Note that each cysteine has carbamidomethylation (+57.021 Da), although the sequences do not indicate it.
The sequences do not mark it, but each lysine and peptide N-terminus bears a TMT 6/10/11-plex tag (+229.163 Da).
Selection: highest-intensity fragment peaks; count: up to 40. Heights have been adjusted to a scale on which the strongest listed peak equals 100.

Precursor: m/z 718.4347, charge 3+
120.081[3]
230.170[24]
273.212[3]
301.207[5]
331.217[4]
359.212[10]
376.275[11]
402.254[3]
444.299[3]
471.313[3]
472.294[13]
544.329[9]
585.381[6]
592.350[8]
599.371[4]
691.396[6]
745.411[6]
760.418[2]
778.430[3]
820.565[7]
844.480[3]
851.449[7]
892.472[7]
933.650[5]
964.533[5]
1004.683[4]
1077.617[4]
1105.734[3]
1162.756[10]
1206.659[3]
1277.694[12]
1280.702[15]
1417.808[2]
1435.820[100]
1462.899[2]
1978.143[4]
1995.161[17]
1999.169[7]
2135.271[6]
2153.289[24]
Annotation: Imm-F (120.081) | cleaved tag (230.170) | a1 (273.212) | b1 (301.207) | y1 (376.275) | b2 (402.254) | b4 (544.329) | b5 (691.396) | b6-H2O (760.418) | b6 (778.430) | y3 (820.565) | b7 (892.472) | y4 (933.650) | y5 (1004.683) | y6 (1105.734) | y7 (1162.756) | y10 (1462.899) | p (2153.289)
Peptide matches:
  ATAAFSNVGTAISKK	secure
Theoretical neutral mass: 2152.2824 Da
Share of listed intensity explained: 35%
Cleavages seen: 12 of 14
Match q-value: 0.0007
Source protein: Tumor protein D53 (TPD52L1, Q16890)
Position in protein: 110-124
Taxon: Homo sapiens
Precursor neutral mass: 2152.282 Da

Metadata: Sampled organism(s): Homo sapiens. Experimental condition: material: esophageal biopsy; multiplexed: Barrett's esophagus, paired adjacent normal and non-Barrett's control biopsies. The digestion used trypsin. Instrument for these spectra: Q Exactive HF-X. Note that fragments of known charge are reported as if singly charged.